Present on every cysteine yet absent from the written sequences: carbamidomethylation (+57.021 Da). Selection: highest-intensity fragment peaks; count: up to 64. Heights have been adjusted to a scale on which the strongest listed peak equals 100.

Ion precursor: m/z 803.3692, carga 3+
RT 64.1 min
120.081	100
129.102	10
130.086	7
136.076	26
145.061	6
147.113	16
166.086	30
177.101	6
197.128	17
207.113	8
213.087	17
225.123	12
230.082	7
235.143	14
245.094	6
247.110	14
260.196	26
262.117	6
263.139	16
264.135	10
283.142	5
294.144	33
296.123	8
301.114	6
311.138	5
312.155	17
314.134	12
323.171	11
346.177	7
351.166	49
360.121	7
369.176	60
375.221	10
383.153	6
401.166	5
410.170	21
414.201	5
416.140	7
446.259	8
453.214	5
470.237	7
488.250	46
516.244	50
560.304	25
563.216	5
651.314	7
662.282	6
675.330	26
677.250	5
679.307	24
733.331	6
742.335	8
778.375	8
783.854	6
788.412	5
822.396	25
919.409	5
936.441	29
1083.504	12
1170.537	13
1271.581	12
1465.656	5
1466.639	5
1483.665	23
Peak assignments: [(147.113, "y1"), (260.196, "y2"), (375.221, "y3"), (446.259, "y4"), (560.304, "y5"), (675.330, "y6"), (822.396, "y7"), (936.441, "y8"), (1083.504, "y9"), (1170.537, "y10"), (1271.581, "y11"), (1483.665, "y13"), (742.335, "y13++"), (225.123, "b2"), (312.155, "b3"), (369.176, "b4"), (516.244, "b5"), (679.307, "b6"), (778.375, "b7"), (129.102, "y1-H2O"), (130.086, "y1-NH3"), (919.409, "y8-NH3"), (1465.656, "y13-H2O"), (1466.639, "y13-NH3"), (733.331, "y13-H2O++"), (207.113, "b2-H2O"), (294.144, "b3-H2O"), (351.166, "b4-H2O"), (662.282, "b6-NH3"), (197.128, "a2"), (488.250, "a5"), (651.314, "a6"), (145.061, "SG internal"), (213.087, "PD internal"), (235.143, "YV-CO internal"), (245.094, "M[Oxidation]P internal"), (247.110, "VM[Oxidation] internal"), (262.117, "FN internal"), (263.139, "YV internal"), (283.142, "FY-CO internal"), (296.123, "PDT-H2O internal"), (301.114, "DNA internal"), (311.138, "FY internal"), (314.134, "PDT internal"), (360.121, "M[Oxidation]PD internal"), (401.166, "PDTS internal"), (410.170, "YVM[Oxidation] internal"), (416.140, "DNAD internal"), (120.081, "immonium F"), (136.076, "immonium Y")]
Ranking:
  [Gln->pyro-Glu]-QLSGFYVM[Oxidation]PDTSFNFDNADLK (90%)
Modifications: cyclisation to pyroglutamate on the N-terminus and oxidation on M8
Calculated mass: 2407.0678 Da
Share of listed intensity explained: 89%
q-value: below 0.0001

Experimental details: Digestion protease: trypsin. The spectra come from Q Exactive, and fragmentation was by HCD.